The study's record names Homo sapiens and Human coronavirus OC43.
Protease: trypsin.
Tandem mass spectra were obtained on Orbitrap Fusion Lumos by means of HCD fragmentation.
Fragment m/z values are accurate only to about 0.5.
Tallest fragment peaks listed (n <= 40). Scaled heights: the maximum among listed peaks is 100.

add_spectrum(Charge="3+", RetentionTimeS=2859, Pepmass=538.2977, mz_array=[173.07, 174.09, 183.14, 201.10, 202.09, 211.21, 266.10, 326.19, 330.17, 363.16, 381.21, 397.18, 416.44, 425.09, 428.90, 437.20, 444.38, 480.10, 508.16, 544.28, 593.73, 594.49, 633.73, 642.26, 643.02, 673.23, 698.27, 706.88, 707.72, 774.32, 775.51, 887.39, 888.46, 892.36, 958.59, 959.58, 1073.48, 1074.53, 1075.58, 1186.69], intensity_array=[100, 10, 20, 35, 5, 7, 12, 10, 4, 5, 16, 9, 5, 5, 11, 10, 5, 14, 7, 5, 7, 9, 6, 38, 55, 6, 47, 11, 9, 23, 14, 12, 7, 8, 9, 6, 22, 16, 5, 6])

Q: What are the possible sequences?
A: SLEPIDALTEQLRK (90%)

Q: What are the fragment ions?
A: 173.07 (a2), 642.26 (y11^2+), 201.10 (b2), 774.32 (y6), 1073.48 (y9), 183.14 (b2-H2O), 1074.53 (y9 13C), 775.51 (y6 13C), 480.10 (y8^2+), 887.39 (y7), 706.88 (y12^2+), 428.90 (y11^3+), 958.59 (y8), 888.46 (y7 13C), 593.73 (y10^2+), 1186.69 (y10), 673.23 (y5), 959.58 (y8 13C), 416.44 (y3), 544.28 (y4), 444.38 (y7^2+), 330.17 (b3)

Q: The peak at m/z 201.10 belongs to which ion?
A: At m/z 201.10: b2, corresponding to the first 2 residues (SL), charge 1+.